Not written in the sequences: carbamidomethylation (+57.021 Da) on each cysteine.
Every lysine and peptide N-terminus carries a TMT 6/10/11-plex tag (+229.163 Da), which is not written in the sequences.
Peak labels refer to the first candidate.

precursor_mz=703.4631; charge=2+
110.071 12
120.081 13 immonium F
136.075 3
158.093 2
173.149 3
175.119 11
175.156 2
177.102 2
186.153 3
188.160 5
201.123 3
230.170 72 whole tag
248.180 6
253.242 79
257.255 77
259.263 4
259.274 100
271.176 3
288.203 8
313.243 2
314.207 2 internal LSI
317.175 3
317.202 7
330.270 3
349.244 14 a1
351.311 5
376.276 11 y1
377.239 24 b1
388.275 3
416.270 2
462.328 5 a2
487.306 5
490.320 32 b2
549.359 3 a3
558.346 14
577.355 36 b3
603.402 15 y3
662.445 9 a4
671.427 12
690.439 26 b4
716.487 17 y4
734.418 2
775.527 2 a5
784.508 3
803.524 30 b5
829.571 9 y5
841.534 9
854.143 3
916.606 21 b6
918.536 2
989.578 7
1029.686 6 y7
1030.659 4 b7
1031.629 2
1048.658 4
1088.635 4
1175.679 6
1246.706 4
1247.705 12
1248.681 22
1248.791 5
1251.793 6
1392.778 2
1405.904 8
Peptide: FLSILINK, probability 99%
Modified residues: only the fixed ones
Calculated mass: 1404.9110 Da
Error: +0.4 ppm
Share of listed intensity explained: 42%
Protein match: Uncharacterized protein (MGAL_10B018132, A0A8B6GAU2)
Species: Mytilus galloprovincialis
Precursor neutral mass: 1404.912 Da
Order not shown by the fragments: none
Probably mixed in: SVAALLGFELR (2+, m/z 702.92): 175.119 y1 | 288.203 y2 | 416.270 b2 | 487.306 b3 | 558.346 b4 | 671.427 b5 | 734.418 y6 | 784.508 b6 | 841.534 b7 | 918.536 y8 | 989.578 y9

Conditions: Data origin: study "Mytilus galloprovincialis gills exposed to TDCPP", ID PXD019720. This sample is of Mytilus galloprovincialis origin. Protein cleavage by trypsin. The data come from LTQ Orbitrap Elite.